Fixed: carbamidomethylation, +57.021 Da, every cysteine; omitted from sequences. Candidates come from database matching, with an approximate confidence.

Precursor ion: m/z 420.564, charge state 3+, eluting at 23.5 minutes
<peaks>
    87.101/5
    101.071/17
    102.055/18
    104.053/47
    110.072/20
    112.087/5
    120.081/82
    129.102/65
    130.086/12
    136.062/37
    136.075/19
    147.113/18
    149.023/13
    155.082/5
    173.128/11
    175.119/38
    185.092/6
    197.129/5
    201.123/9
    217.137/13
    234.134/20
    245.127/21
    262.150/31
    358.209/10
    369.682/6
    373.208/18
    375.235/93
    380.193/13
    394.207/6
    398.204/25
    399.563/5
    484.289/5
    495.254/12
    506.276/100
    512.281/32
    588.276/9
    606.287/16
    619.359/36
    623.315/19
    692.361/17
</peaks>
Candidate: ETKGPQIMLSR
Confidence in the match: 0.99
Formula: C53H94N16O17S; Calculated monoisotopic mass: 1258.6704 Da; Cleavages seen: 5 of 10; Observed mass: 1258.670 Da; Order not shown by the fragments: E1-Q6
Interpreted peaks:
<peaks>
    87.101/5 [none]
    101.071/17 [Q immonium]
    102.055/18 [a1]
    104.053/47 [M immonium]
    110.072/20 [none]
    112.087/5 [R-NH3 immonium]
    120.081/82 [none]
    129.102/65 [none]
    130.086/12 [none]
    136.062/37 [none]
    136.075/19 [none]
    147.113/18 [none]
    149.023/13 [none]
    155.082/5 [internal GP]
    173.128/11 [internal LS-CO]
    175.119/38 [y1]
    185.092/6 [none]
    197.129/5 [none]
    201.123/9 [internal LS]
    217.137/13 [none]
    234.134/20 [none]
    245.127/21 [y2-NH3]
    262.150/31 [y2]
    358.209/10 [y3-NH3]
    369.682/6 [none]
    373.208/18 [none]
    375.235/93 [y3]
    380.193/13 [none]
    394.207/6 [none]
    398.204/25 [b4-H2O]
    399.563/5 [none]
    484.289/5 [none]
    495.254/12 [b5-H2O]
    506.276/100 [y4]
    512.281/32 [none]
    588.276/9 [none]
    606.287/16 [none]
    619.359/36 [y5]
    623.315/19 [b6-H2O]
    692.361/17 [none]
</peaks>

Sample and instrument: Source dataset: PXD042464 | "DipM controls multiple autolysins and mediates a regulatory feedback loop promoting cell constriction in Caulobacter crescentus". The biological source of the sample is Caulobacter vibrioides. Formaldehyde-crosslinked cells grown in M2G with xylose were lysed (French press, Triton X-100), anti-FLAG magnetic bead pull-down, on-bead trypsin digestion, C18 cleanup, LC-MS/MS on Q Exactive Plus. Recorded for this sample: strain: NA1000 derivative; material: cells; extract: anti-FLAG co-immunoprecipitation after formaldehyde crosslinking. The proteins underwent trypsin digestion. Fragmentation was carried out by HCD, with Q Exactive Plus as the instrument.